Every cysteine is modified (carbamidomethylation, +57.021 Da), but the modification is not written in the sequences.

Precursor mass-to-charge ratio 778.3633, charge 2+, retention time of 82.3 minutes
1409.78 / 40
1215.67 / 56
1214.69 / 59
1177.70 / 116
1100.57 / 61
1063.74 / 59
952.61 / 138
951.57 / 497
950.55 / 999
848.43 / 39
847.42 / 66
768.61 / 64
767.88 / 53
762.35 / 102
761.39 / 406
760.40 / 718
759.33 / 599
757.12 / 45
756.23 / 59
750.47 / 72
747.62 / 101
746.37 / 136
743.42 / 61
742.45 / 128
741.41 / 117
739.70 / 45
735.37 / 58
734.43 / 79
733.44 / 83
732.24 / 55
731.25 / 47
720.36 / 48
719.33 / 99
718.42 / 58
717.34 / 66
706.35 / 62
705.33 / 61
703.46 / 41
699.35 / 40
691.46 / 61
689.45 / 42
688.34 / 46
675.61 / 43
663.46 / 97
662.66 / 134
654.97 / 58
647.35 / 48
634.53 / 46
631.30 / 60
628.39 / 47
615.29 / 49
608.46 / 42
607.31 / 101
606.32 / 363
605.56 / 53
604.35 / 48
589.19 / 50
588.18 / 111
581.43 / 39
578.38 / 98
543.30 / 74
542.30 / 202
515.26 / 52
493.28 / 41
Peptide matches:
* ACM(ox)GGLPSNAYSAIK [very high, 99%]
PTMs: oxidation on M3; Chemical formula: C65H106N18O22S2; Calculated mass: 1554.7170 Da; Matched intensity: 33%; Cleavages seen: 6 of 14; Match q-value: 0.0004; Taxon: Homo sapiens; Neutral mass: 1554.712 Da; Residues the ladder does not order: A1-M3, S8-A10, Y11-I14
Peaks accounted for: [(493.28, "b5"), (578.38, "a6"), (581.43, "y5"), (588.18, "b6-18"), (589.19, "b6-18 13C"), (606.32, "b6"), (607.31, "b6 13C"), (703.46, "b7"), (950.55, "y9"), (951.57, "y9 13C"), (1063.74, "y10"), (1177.70, "y12"), (1409.78, "b14")]

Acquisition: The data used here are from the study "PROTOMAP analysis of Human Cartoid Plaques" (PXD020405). The sample comes from Homo sapiens. The sample was digested using trypsin. These are CID spectra. Fragment m/z values are accurate only to about 0.5.